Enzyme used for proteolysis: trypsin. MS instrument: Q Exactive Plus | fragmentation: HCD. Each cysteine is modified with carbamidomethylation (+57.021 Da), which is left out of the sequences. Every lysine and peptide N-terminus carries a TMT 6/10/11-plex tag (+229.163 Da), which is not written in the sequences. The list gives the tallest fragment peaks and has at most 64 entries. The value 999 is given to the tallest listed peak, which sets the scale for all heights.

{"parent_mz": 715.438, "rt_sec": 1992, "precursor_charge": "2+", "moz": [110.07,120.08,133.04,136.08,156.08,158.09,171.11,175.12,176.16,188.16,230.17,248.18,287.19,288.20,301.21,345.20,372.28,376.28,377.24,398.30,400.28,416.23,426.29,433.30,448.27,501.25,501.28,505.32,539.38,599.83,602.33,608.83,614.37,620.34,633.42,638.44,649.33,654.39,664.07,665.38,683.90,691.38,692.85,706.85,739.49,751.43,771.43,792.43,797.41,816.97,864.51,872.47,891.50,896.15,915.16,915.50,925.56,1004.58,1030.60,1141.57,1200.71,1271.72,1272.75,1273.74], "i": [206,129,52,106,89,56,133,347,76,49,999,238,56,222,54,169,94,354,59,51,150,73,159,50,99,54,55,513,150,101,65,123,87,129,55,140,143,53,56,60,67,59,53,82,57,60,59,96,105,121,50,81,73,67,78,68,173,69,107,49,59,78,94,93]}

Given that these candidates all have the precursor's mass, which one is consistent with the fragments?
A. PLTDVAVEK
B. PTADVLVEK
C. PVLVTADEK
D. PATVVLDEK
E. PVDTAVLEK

(C)
Ion types: b and y; matched: 3 for A, 3 for B, 12 for C, 4 for D and 5 for E.

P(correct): 0.99
Fragment assignments:
mz,ion
230.17,cleaved tag
376.28,y_1
398.30,a_2
426.29,b_2
505.32,y_2
539.38,b_3
602.33,y_3-H2O
620.34,y_3
638.44,b_4
691.38,y_4
739.49,b_5
792.43,y_5
891.50,y_6
925.56,b_7
1004.58,y_7